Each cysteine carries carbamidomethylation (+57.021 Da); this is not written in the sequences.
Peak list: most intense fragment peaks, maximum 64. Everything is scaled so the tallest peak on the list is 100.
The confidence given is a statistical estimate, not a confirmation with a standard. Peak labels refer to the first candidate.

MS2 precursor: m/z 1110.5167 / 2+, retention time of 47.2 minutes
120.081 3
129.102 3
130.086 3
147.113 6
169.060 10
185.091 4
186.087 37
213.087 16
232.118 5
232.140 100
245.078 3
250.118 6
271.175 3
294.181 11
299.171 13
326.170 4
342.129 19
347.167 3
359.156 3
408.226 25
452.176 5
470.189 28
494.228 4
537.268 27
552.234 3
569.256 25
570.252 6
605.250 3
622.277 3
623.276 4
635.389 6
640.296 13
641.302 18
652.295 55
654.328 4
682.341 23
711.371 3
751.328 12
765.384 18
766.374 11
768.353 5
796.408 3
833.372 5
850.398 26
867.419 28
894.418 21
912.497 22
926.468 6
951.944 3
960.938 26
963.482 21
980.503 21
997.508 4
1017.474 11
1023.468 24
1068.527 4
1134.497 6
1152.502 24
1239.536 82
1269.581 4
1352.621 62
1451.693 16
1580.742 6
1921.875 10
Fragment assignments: 147.11 -> y1+, 294.18 -> y2+, 408.23 -> y3+, 537.27 -> y4+, 652.30 -> y5+, 765.38 -> y6+, 894.42 -> y7+, 1023.47 -> y8+, 1152.50 -> y9+, 1239.54 -> y10+, 1352.62 -> y11+, 1451.69 -> y12+, 960.94 -> y16++, 1017.47 -> y17++, 186.09 -> b2+, 299.17 -> b3+, 640.30 -> b6+, 768.35 -> b7+, 867.42 -> b8+, 980.50 -> b9+, 129.10 -> y1-H2O+, 130.09 -> y1-NH3+, 1134.50 -> y9-H2O+, 951.94 -> y16-H2O++, 169.06 -> b2-NH3+, 494.23 -> b5-NH3+, 622.28 -> b6-H2O+, 751.33 -> b7-NH3+, 850.40 -> b8-NH3+, 963.48 -> b9-NH3+, 271.18 -> a3+, 185.09 -> internal-PD-CO, 213.09 -> internal-PD, 245.08 -> internal-DE, 326.17 -> internal-LPD, 342.13 -> internal-PDE, 470.19 -> internal-PDEQ, 569.26 -> internal-PDEQV, 682.34 -> internal-PDEQVL, 120.08 -> imm F, 623.28 -> b6-H2O+ M+1, 641.30 -> b6+ M+1
Potential peptides: {"ANLPDEQVLSEEEIDENFK selected as M+1": "90%"}
Modified residues: none
Molecular formula: C95H147N23O38
Calculated monoisotopic mass: 2218.0277 Da
Species: Homo sapiens
Observed mass: 2219.019 Da (M+1 peak)

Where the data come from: Sampled organism(s): Homo sapiens. Acquired with HCD fragmentation.